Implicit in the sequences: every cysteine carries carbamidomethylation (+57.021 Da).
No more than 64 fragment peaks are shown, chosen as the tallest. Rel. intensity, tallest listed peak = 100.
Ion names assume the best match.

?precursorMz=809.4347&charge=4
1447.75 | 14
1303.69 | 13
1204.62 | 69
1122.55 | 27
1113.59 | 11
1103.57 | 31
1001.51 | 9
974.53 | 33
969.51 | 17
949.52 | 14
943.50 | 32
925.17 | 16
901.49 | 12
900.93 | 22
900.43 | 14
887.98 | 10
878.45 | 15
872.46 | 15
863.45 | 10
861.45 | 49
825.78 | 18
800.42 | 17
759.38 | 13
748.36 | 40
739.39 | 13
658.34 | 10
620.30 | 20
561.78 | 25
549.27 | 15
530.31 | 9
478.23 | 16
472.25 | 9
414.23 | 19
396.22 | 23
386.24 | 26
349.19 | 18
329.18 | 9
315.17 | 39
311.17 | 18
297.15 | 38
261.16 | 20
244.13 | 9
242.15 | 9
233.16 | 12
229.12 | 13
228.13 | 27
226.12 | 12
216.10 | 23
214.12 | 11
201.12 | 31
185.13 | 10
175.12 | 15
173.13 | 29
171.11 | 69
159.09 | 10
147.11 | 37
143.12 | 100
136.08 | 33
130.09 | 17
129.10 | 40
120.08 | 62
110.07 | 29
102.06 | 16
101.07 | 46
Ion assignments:
m/z 147.11: y1
m/z 349.19: y3
m/z 478.23: y4
m/z 549.27: y5
m/z 620.30: y6
m/z 748.36: y7
m/z 861.45: y8
m/z 974.53: y9
m/z 1103.57: y10
m/z 1204.62: y11
m/z 1303.69: y12
m/z 129.10: y1-18
m/z 130.09: y1-17
m/z 171.11: a2
m/z 228.13: internal-VAG
m/z 329.18: internal-GAVT
m/z 101.07: imm(Q)
m/z 102.06: imm(E)
m/z 120.08: imm(F)
Suggested sequence: TPEFKQQ[+0.9840]LAAFSKRVAGAVTELIQAAEAMK - 40%; or TPEFKQ[+0.9840]QLAAFSKRVAGAVTELIQAAEAMK - 40%; or TPEFKQQLAAFSKRVAGAVTELIQAAEAMK as its M+1 isotope - 10%
Protein match: Talin-2 (TLN2, Q9Y4G6)
Protein positions: 2263-2292
Organism: Homo sapiens
Measured neutral mass: 3233.710 Da

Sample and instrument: Organism of origin: Homo sapiens. Fragmentation: HCD.